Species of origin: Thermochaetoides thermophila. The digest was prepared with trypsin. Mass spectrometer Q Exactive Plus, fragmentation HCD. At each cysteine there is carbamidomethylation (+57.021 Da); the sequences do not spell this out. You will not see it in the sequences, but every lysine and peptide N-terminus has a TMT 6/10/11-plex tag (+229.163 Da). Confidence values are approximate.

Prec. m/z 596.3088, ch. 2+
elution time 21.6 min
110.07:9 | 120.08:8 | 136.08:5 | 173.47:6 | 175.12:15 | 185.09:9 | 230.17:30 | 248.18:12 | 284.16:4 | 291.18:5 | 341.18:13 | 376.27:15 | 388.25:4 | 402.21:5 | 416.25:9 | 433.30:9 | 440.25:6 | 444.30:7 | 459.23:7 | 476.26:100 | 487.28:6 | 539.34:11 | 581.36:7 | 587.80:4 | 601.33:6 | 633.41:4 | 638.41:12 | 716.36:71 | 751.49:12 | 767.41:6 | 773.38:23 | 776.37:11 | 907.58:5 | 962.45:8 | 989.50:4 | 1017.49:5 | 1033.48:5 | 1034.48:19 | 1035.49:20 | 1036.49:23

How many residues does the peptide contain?
Residues: 8.

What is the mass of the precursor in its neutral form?
It is 1190.603 Da, since (m/z − 1.00728) × 2 gives that value.

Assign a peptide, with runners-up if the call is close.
{"WANDGPFR": "99%"}

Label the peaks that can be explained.
120.08	F immonium
175.12	y1
230.17	intact tag
388.25	a1
402.21	y3-17
416.25	b1
459.23	y4-17
476.26	y4
487.28	b2
587.80	precursor-17^2
601.33	b3
716.36	b4
773.38	b5
776.37	y7
989.50	a7
1017.49	b7

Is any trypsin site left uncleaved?
Count: 0.

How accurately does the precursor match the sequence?
The calculated m/z is 596.3090, so the error is -0.4 ppm.